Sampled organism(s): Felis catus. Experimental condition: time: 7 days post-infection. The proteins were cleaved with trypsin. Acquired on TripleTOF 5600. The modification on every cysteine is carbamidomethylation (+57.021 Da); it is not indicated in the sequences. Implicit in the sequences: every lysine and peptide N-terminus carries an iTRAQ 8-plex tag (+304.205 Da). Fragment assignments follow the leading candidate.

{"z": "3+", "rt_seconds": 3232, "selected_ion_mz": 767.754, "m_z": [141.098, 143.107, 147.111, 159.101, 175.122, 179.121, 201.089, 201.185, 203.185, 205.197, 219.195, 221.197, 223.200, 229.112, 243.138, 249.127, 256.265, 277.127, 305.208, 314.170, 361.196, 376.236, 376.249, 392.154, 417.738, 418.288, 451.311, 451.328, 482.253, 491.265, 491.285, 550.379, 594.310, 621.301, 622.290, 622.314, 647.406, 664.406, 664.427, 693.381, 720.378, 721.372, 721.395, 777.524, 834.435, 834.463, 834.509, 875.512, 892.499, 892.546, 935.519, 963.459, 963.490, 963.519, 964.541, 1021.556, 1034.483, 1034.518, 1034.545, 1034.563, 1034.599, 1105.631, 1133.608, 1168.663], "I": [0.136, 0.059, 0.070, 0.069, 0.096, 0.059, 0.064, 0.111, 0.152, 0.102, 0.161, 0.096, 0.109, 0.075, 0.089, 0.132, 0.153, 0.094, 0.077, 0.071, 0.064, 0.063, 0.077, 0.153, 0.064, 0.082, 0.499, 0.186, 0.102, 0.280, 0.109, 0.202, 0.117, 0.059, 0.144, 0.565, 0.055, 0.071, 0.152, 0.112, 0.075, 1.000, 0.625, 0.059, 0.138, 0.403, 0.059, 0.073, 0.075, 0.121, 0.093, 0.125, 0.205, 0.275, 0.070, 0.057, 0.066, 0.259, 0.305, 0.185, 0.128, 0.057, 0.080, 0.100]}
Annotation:
314.170 → internal-IEA
376.249 → b1
451.311 → y1
491.285 → b2
550.379 → y2
622.314 → b3
647.406 → y3-NH3
664.427 → y3
721.395 → b4
777.524 → y4
834.463 → b5
875.512 → y5-NH3
892.546 → y5
935.519 → a6
963.519 → b6
1034.545 → b7
1133.608 → b8
1168.663 → y7
Plausible peptides: {"ADMVIEAVFEDLNVK": "high"}
Theoretical neutral mass: 2300.2547 Da
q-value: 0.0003
Source protein: enoyl-CoA hydratase (HADHA, A0ABI7XMS2)
Taxon: Felis catus
Stretches of unproven order: F9-E10